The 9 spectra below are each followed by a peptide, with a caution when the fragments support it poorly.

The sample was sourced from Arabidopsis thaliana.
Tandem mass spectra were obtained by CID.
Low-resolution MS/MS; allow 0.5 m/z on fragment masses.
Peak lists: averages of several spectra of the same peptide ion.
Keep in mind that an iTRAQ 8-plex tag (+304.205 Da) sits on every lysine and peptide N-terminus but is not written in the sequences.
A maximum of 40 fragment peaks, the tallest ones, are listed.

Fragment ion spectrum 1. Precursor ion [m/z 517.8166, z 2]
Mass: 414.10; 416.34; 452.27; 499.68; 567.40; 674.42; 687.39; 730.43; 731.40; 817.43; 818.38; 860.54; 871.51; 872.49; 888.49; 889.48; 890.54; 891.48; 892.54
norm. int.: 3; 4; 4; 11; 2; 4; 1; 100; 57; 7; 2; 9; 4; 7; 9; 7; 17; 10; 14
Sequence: GSGIVAAR (0.90)
Elemental formula: C37[13C]7H79N14[15N]O13 | Intensity explained: 5% | Backbone bonds with an ion: 2 of 7 | Stretches of unproven order: G1-I4, V5-A7
Matched peaks: {"y4+": 416.34, "b7+": 860.54}

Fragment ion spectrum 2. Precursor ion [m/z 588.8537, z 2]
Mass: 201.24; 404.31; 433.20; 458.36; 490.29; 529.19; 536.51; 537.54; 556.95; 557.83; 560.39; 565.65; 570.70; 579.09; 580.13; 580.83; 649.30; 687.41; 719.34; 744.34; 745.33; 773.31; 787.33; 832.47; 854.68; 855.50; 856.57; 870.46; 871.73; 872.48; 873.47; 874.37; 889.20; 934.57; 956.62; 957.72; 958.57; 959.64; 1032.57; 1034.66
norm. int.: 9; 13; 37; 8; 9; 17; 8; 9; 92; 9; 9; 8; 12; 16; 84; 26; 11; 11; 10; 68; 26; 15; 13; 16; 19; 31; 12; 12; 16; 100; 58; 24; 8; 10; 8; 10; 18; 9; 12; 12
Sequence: QGSAAIGLR (0.99)
Elemental formula: C43[13C]7H89N16[15N]O15 | Intensity explained: 51% | Backbone bonds with an ion: 5 of 8 | Stretches of unproven order: S3-A4, G7-R9
Matched peaks: {"b1+": 433.20, "y4+": 458.36, "b2+": 490.29, "y5+": 529.19, "b3-NH3+": 560.39, "p-H2O++": 580.13, "y7+": 687.41, "b5+": 719.34, "y8+": 744.34, "y8+ 13C": 745.33, "b6+": 832.47, "b7-NH3+": 872.48, "b7-NH3+ 13C": 873.47}

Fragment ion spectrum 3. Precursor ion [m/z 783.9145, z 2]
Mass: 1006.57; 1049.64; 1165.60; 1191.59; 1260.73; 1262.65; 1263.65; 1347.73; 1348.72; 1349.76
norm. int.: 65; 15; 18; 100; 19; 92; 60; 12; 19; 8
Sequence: AWPYVQN[Deamidated]DLR (0.45); or AWPYVQ[Deamidated]NDLR (0.15); or something else (0.40)
The fragments leave the site open.
Matched peaks for the leading candidate: {"b6+": 1049.64, "y9+": 1191.59, "b8-NH3+": 1262.65, "b8-NH3+ 13C": 1263.65}

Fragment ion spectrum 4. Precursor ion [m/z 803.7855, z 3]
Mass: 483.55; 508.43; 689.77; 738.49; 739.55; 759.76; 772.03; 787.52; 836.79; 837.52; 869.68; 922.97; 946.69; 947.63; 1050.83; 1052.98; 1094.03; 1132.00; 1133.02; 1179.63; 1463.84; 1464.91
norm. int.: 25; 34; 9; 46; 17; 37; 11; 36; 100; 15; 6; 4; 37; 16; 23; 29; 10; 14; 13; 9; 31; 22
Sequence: GVNLVVYEGEVHAVMGK (0.90)
Elemental formula: C94[13C]14H177N27[15N]2O30S | Intensity explained: 64% | Backbone bonds with an ion: 4 of 16 | Source protein: ABC transporter I family member 6, chloroplastic (ABCI6, Q9CAF5) | Stretches of unproven order: G1-V5, V6-V11, H12-A13, V14-M15, G16-K17
Matched peaks: {"y2+": 508.43, "y4+": 738.49, "y4+ 13C": 739.55, "b5+": 787.52, "b13++": 836.79, "b6-NH3+": 869.68, "y6+": 946.69, "y6+ 13C": 947.63, "b11+": 1463.84, "b11+ 13C": 1464.91}

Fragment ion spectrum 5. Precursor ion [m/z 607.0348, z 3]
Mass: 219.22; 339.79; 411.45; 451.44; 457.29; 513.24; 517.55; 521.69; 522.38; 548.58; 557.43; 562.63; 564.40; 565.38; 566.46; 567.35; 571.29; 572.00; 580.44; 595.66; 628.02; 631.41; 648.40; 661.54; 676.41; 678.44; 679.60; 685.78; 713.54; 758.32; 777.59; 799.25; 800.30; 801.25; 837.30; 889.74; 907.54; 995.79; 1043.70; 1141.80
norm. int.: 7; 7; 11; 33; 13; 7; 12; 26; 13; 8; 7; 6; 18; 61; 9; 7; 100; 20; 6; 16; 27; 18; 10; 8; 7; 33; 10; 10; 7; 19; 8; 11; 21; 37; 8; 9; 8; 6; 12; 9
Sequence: VLNPNAEVLNK (0.99)
Elemental formula: C67[13C]14H139N21[15N]2O23 | Intensity explained: 57% | Backbone bonds with an ion: 7 of 10 | Stretches of unproven order: V1-L2, P4-A6
Matched peaks: {"y3++": 339.79, "y1+": 451.44, "b6++": 457.29, "b2+": 517.55, "b7++": 521.69, "b8-H2O++": 562.63, "y2+": 565.38, "y2+ 13C": 566.46, "b8++": 571.29, "b9++": 628.02, "b3+": 631.41, "y3-NH3+": 661.54, "y3+": 678.44, "y3+ 13C": 679.60, "y4+": 777.59, "b8+": 1141.80}

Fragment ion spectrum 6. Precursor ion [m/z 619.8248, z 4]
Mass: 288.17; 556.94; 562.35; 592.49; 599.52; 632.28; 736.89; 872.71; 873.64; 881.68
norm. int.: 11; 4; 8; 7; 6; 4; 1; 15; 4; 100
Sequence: VGTPEENVAHFFEVAQEIR (0.60); or something else (0.40)
Matched peaks: {"y2+": 288.17, "b3+": 562.35, "b9-H2O++": 592.49, "b13-H2O++": 872.71, "b13++": 881.68}

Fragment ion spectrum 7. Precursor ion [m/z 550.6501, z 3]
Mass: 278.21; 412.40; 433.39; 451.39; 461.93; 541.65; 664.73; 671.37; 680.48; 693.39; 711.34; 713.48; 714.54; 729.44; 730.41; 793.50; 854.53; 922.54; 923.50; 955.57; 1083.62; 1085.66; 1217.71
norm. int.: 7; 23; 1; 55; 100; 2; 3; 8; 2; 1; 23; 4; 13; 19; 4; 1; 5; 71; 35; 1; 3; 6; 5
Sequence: EFELVYNK (0.90)
Elemental formula: C63[13C]14H120N16[15N]2O21 | Intensity explained: 80% | Backbone bonds with an ion: 4 of 7 | Source protein: ATP synthase subunit delta, chloroplastic (ATPD, Q9SSS9) | Stretches of unproven order: E1-L4
Matched peaks: {"b4++": 412.40, "y1-H2O+": 433.39, "y1+": 451.39, "b5++": 461.93, "y3-NH3+": 711.34, "b5+": 922.54, "b5+ 13C": 923.50, "b6+": 1085.66}

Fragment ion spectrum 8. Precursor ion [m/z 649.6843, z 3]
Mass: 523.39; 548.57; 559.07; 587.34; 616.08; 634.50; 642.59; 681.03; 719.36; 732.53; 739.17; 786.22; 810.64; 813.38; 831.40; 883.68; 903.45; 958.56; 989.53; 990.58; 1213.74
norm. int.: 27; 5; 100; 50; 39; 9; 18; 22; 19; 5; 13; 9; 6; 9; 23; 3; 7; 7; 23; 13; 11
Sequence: RPITADSALMNPNSR (0.90)
Elemental formula: C74[13C]7H139N26[15N]O26S | Intensity explained: 68% | Backbone bonds with an ion: 5 of 14 | Source protein: Clathrin heavy chain 1 (CHC1, Q0WNJ6) | Stretches of unproven order: R1-D6, L9-M10, N11-P12, N13-R15
Matched peaks: {"b7++": 523.39, "b8++": 559.07, "y5+": 587.34, "b10++": 681.03, "b12++": 786.22, "y7-H2O+": 813.38, "y7+": 831.40, "b6+": 958.56, "y9+": 989.53, "y9+ 13C": 990.58}

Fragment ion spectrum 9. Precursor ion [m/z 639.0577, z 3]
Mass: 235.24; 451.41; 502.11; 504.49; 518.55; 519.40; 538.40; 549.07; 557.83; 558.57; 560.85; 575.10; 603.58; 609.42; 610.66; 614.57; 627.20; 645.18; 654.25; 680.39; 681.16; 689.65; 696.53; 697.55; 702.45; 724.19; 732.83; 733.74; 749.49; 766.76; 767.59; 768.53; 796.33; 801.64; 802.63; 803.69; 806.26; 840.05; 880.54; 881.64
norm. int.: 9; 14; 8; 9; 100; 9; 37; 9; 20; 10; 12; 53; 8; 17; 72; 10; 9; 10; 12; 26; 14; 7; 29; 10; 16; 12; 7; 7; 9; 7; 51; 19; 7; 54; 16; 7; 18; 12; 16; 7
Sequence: NAIVVPHIASASK (0.99)
Elemental formula: C72[13C]14H147N23[15N]2O23 | Intensity explained: 76% | Backbone bonds with an ion: 9 of 12 | Source protein: Glycerate dehydrogenase HPR, peroxisomal (HPR, Q9C9W5) | Stretches of unproven order: N1-I3, P6-H7
Matched peaks: {"y1+": 451.41, "b7++": 518.55, "y2+": 538.40, "y8-H2O++": 549.07, "y8++": 557.83, "b8++": 575.10, "b3+": 603.58, "y3+": 609.42, "b9++": 610.66, "b10-H2O++": 645.18, "b10++": 654.25, "b11++": 689.65, "y4+": 696.53, "y4+ 13C": 697.55, "b4+": 702.45, "b12-H2O++": 724.19, "b12++": 732.83, "y5+": 767.59, "y5+ 13C": 768.53, "b5+": 801.64, "b5+ 13C": 802.63, "y6+": 880.54}